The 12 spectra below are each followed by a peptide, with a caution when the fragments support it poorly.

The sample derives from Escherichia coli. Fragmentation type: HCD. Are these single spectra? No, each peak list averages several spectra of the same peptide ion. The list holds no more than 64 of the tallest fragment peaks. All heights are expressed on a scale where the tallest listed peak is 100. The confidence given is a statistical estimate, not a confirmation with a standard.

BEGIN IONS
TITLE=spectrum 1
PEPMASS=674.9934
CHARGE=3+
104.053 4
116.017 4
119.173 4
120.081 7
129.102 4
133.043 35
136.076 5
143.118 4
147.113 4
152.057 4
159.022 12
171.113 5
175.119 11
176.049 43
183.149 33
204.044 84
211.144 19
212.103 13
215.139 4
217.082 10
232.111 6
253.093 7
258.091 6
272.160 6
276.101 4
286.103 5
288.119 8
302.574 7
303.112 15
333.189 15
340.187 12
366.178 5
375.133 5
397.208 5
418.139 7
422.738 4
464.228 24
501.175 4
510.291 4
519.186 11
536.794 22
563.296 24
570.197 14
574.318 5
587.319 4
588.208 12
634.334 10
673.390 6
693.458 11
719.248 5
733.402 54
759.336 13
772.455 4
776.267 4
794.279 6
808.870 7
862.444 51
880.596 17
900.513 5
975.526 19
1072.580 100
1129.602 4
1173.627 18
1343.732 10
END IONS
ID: [+43.0058]-CVDTSMGLTPLEGLVMGTR
ID confidence: 99%
Peak identities:
104.053,Imm-M
143.118,int. GL-CO
171.113,int. GL
175.119,y(1)
183.149,int. PL-CO
211.144,int. PL
215.139,int. LT
217.082,int. DT
258.091,int. SMG-H2O
272.160,int. GLT
276.101,int. SMG
333.189,y(3)
340.187,int. PLE
397.208,int. PLEG
464.228,y(4)
510.291,int. PLEGL
536.794,y(10)++
563.296,y(5)
587.319,y(11)++
719.248,b(7)-H2O
733.402,y(7)
862.444,y(8)
975.526,y(9)
1072.580,y(10)
1173.627,y(11)
1343.732,y(13)

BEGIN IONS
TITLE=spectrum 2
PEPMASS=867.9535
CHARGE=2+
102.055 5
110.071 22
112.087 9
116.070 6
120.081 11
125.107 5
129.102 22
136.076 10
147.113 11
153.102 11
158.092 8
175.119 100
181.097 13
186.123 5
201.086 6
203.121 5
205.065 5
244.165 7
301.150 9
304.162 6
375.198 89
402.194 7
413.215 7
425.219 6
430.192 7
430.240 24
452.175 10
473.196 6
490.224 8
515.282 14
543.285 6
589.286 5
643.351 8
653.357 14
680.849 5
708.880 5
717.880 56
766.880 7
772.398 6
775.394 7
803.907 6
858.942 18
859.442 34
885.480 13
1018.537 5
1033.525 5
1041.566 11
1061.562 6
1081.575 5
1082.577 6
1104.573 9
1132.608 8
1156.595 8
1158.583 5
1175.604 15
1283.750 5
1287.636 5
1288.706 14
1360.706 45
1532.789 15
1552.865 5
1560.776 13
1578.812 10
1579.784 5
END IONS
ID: KGDEIAAVVLQVDAER with a sodium ion in place of a proton (+21.982 Da); the site is not settled
ID confidence: 99%
Peak identities:
102.055,Imm-E
112.087,Imm-R-NH3
158.092,y(1)-NH3
175.119,y(1)
186.123,b(2)
201.086,int. AE
301.150,b(3)
304.162,y(2)
375.198,y(3)
452.175,b(4)
473.196,y(4)-NH3
490.224,y(4)
680.849,b(13)++
708.880,y(13)-H2O++
717.880,y(13)++
766.880,y(14)-NH3++
775.394,y(14)++
803.907,y(15)++
858.942,parent-H2O++
859.442,parent-NH3++
1082.577,y(10)-NH3
1360.706,b(13)
1532.789,a(15)
1560.776,b(15)

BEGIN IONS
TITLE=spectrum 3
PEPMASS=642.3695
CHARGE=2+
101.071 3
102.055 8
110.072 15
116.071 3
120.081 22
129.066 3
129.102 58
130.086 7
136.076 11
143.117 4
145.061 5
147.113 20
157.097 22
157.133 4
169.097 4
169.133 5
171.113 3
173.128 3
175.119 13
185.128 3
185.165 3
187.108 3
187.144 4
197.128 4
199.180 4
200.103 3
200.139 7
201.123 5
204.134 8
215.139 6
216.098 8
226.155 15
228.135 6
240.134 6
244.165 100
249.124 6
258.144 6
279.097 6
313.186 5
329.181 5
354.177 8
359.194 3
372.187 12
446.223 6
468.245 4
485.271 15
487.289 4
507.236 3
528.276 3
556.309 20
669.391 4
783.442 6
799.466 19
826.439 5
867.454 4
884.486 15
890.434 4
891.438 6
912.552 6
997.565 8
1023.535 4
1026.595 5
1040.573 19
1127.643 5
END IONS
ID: [+43.0058]-ITNIAQLKDPK
ID confidence: 99%
Peak identities:
101.071,Imm-Q
129.102,a(1)
130.086,y(1)-NH3
147.113,y(1)
157.097,b(1)
157.133,int. IA-CO
185.128,int. IA
200.103,int. AQ
200.139,int. NI-CO
216.098,int. TN
226.155,y(2)-H2O
228.135,int. NI
240.134,b(2)-H2O
244.165,y(2)
258.144,b(2)
313.186,int. IAQ
329.181,int. TNI
354.177,b(3)-H2O
359.194,y(3)
372.187,b(3)
468.245,b(4)-NH3
485.271,b(4)
487.289,y(4)
556.309,b(5)
799.466,y(7)
912.552,y(8)
1026.595,y(9)
1040.573,b(9)
1127.643,y(10)

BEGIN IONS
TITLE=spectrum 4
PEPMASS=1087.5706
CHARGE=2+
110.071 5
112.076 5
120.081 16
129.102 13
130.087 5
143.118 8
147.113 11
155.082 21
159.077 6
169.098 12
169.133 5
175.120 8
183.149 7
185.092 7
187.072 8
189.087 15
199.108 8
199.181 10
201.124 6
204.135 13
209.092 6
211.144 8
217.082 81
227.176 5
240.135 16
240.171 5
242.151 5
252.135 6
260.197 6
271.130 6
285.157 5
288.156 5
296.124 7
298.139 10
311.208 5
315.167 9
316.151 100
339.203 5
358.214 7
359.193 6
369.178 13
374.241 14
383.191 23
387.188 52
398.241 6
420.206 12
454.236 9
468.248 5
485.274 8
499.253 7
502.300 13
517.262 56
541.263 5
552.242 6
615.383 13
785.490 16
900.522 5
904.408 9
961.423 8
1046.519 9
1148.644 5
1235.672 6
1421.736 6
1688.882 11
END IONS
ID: SEVAVPGIDASTFDGIIQK[+27.9949]AK
ID confidence: 98%
Peak identities:
120.081,Imm-F
129.102,y(1)-H2O
130.087,y(1)-NH3
147.113,y(1)
155.082,int. PG
159.077,int. AS
187.072,int. DA
189.087,a(2)
199.181,int. II-CO
201.124,y(2)-NH3
217.082,b(2)
227.176,int. II
242.151,int. IQ
285.157,int. QK[+27.9949]
288.156,a(3)
298.139,b(3)-H2O
316.151,b(3)
359.193,a(4)
369.178,b(4)-H2O
374.241,y(3)
383.191,int. PGID
387.188,b(4)
398.241,int. IQK[+27.9949]
454.236,int. PGIDA
468.248,b(5)-H2O
485.274,y(4)-NH3
502.300,y(4)
541.263,int. PGIDAS
615.383,y(5)
785.490,y(7)
900.522,y(8)
1148.644,y(10)
1235.672,y(11)
1421.736,y(13)
1688.882,y(16)

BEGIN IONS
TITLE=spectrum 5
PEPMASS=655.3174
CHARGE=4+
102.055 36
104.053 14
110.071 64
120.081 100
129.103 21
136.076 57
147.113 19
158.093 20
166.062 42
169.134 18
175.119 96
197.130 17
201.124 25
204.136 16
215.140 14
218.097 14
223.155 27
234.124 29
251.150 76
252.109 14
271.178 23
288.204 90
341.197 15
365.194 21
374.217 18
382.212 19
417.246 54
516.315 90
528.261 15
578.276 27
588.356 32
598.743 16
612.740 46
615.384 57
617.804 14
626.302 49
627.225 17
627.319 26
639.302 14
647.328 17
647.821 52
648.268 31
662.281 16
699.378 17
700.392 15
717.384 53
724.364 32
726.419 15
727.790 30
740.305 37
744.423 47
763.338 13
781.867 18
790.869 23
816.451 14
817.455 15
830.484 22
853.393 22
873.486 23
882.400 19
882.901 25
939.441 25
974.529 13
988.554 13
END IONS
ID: LHNMEDLFGEVM[+15.9949]VP[+15.9949]TEEVVEIR
ID confidence: 80%
Lower-ranked matches: LHNM[+15.9949]EDLFGEVM[+15.9949]VPTEEVVEIR (15%)
The peaks do not settle the modification site.
Peak identities (top candidate):
102.055,Imm-E
104.053,Imm-M
110.071,Imm-H
120.081,Imm-F
158.093,y(1)-NH3
175.119,y(1)
223.155,a(2)
251.150,b(2)
252.109,int. HN
271.178,y(2)-NH3
288.204,y(2)
365.194,b(3)
417.246,y(3)
516.315,y(4)
615.384,y(5)
726.419,y(6)-H2O
740.305,b(6)
744.423,y(6)
853.393,b(7)

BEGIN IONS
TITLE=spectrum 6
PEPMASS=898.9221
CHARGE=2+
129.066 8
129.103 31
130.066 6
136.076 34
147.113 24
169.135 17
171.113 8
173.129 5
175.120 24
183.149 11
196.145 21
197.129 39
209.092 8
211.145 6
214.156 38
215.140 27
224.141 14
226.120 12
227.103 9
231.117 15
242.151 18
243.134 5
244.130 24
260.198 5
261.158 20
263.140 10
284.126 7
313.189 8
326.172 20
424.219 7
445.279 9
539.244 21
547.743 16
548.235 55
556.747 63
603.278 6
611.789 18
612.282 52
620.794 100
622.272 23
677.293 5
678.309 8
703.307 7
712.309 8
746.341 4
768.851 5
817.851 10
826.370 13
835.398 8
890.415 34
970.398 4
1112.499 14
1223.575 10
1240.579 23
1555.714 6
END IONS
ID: QLAEDPFNNWVALNK and a potassium ion in place of a proton (+37.956 Da), position not fixed by the fragments
ID confidence: 90%
Peak identities:
129.103,y(1)-H2O
147.113,y(1)
214.156,a(2)
224.141,b(2)-H2O
242.151,b(2)
244.130,y(2)-NH3
261.158,y(2)
313.189,b(3)
424.219,b(4)-H2O
445.279,y(4)
678.309,y(11)++
890.415,parent-NH3++
1555.714,y(13)

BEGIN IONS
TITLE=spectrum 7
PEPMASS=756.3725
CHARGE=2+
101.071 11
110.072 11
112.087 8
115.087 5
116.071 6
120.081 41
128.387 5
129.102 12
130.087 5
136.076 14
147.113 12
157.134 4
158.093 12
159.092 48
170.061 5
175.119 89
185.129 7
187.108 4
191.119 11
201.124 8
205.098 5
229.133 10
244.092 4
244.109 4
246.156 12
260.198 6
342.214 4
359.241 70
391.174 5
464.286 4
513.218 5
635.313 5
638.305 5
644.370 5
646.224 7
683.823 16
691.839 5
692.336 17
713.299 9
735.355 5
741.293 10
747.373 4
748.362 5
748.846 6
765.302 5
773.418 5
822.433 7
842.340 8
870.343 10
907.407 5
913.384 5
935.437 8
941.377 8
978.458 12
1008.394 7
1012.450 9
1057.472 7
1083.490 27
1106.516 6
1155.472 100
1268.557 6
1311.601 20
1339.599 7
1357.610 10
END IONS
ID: AFQDEVAASEGFLK
ID confidence: 90%
Peak identities:
101.071,Imm-Q
120.081,Imm-F
129.102,y(1)-H2O
130.087,y(1)-NH3
147.113,y(1)
191.119,a(2)
260.198,y(2)
464.286,y(4)
638.305,y(12)-H2O++
747.373,parent-H2O++
822.433,y(8)

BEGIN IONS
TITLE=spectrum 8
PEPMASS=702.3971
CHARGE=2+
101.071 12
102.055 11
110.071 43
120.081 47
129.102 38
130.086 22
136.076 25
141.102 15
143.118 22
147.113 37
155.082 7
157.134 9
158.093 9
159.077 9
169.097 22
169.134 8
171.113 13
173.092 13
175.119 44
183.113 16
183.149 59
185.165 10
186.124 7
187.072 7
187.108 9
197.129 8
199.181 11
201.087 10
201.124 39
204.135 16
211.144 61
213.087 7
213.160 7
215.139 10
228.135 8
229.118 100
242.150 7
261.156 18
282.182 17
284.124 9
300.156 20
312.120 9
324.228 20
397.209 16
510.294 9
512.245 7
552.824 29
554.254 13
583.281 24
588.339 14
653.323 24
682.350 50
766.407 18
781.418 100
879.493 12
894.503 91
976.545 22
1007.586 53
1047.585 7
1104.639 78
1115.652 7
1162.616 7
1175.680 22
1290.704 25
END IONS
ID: LDAPLIVVATQGGK and a sodium ion in place of a proton (+21.982 Da), position not fixed by the fragments
ID confidence: 99%
Peak identities:
101.071,Imm-Q
143.118,int. VA-CO
155.082,int. AT-H2O
159.077,int. DA-CO
169.097,y(1)
171.113,int. VA
173.092,int. AT
183.149,int. PL-CO
185.165,int. IV-CO
187.072,int. DA
201.124,a(2)
211.144,int. PL
213.160,int. IV
229.118,b(2)
282.182,int. APL
284.124,int. DAP
300.156,b(3)
324.228,int. PLI
397.209,b(4)
510.294,b(5)
512.245,y(5)
552.824,y(11)++
583.281,y(6)
588.339,y(12)++
682.350,y(7)
781.418,y(8)
894.503,y(9)
1007.586,y(10)
1104.639,y(11)
1175.680,y(12)
1290.704,y(13)

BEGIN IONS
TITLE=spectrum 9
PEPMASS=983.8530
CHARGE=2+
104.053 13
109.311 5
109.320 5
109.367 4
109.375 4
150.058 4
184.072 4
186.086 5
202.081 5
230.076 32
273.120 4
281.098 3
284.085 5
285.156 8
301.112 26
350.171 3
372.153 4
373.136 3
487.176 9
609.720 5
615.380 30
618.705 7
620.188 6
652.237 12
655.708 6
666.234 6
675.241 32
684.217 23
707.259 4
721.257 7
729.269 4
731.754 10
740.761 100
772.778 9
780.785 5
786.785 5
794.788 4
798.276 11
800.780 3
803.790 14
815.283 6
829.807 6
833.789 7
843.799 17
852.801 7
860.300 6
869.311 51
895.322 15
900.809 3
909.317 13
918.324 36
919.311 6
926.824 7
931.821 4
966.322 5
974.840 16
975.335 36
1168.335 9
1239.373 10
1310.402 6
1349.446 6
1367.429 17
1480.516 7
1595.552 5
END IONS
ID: NDAADLGAAGGMGGMGGMGGMM with a potassium ion in place of a proton (+37.956 Da); the site is not settled
ID confidence: 90%
Peak identities:
104.053,Imm-M
186.086,int. AGG
202.081,a(2)
230.076,b(2)
273.120,a(3)
284.085,b(3)-NH3
301.112,b(3)
372.153,b(4)
373.136,int. DAAD
487.176,b(5)
974.840,parent-H2O++
975.335,parent-NH3++
1168.335,y(13)
1239.373,y(14)
1310.402,y(15)
1367.429,y(16)
1480.516,y(17)
1595.552,y(18)

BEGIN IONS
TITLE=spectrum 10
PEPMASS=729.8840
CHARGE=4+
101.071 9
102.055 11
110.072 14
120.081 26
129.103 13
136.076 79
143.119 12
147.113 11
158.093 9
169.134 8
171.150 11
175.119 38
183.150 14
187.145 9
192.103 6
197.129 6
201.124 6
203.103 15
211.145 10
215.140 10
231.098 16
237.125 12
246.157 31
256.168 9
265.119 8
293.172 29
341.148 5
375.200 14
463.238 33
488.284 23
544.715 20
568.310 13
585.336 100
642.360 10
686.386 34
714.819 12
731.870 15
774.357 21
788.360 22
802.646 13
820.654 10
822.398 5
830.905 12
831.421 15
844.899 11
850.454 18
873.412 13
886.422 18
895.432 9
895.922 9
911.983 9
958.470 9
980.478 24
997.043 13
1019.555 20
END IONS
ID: TETQQTFVNGLLGFITFGIYTPLEAR
ID confidence: 90%
Peak identities:
101.071,Imm-Q
102.055,Imm-E
120.081,Imm-F
136.076,Imm-Y
158.093,y(1)-NH3
175.119,y(1)
183.150,int. PL-CO
187.145,int. IT-CO
197.129,int. IT-H2O
203.103,a(2)
211.145,int. PL
215.140,int. IT
231.098,b(2)
237.125,int. YT-CO
246.157,y(2)
265.119,int. YT
293.172,y(5)++
375.200,y(3)
488.284,y(4)
568.310,y(5)-NH3
585.336,y(5)
686.386,y(6)
1019.555,y(9)

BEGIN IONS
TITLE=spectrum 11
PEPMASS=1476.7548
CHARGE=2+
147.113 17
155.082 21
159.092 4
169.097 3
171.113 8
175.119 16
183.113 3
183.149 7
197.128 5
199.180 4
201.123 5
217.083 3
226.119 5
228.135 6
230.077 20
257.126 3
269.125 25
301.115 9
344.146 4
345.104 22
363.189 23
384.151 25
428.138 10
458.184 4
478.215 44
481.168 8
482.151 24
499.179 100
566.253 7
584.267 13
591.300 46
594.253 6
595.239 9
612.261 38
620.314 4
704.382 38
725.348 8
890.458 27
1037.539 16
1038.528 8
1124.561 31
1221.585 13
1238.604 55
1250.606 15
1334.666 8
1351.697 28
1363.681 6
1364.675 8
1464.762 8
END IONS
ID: M[+15.9949]ITGIQITKAANDDLLNSFWLLDSEK
ID confidence: 90%
Peak identities:
147.113,y(1)
159.092,Imm-W
171.113,int. GI
197.128,b(2)-CH4SO
217.083,int. SE
228.135,int. LN
230.077,int. ND
257.126,int. AAN
301.115,int. AND
344.146,int. DDL
345.104,int. NDD
363.189,y(3)
458.184,int. NDDL
478.215,y(4)
591.300,y(5)
704.382,y(6)
890.458,y(7)
1037.539,y(8)
1038.528,y(8) M+1
1124.561,y(9)
1221.585,y(10)-NH3
1238.604,y(10)
1334.666,y(11)-NH3
1351.697,y(11)
1464.762,y(12)

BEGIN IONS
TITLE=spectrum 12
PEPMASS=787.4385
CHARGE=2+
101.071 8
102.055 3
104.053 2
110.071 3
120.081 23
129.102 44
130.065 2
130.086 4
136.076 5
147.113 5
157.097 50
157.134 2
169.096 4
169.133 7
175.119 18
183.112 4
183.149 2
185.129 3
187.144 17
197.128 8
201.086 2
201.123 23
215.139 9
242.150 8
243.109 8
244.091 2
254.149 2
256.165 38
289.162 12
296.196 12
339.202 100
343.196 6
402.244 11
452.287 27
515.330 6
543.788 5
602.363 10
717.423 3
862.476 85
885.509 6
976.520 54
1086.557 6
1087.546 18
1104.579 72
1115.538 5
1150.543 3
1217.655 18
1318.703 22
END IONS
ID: [+43.0058]-IVTIQNPYSLLNR
ID confidence: 99%
Peak identities:
101.071,Imm-Q
129.102,a(1)
136.076,Imm-Y
157.097,b(1)
175.119,y(1)
183.112,int. VT-H2O
187.144,int. TI-CO
197.128,int. TI-H2O
201.123,int. VT
215.139,int. TI
242.150,int. IQ
243.109,int. QN
256.165,b(2)
289.162,y(2)
339.202,b(3)-H2O
343.196,int. TIQ
402.244,y(3)
452.287,b(4)-H2O
515.330,y(4)
543.788,y(9)-H2O++
602.363,y(5)
862.476,y(7)
976.520,y(8)
1087.546,y(9)-NH3
1104.579,y(9)
1217.655,y(10)
1318.703,y(11)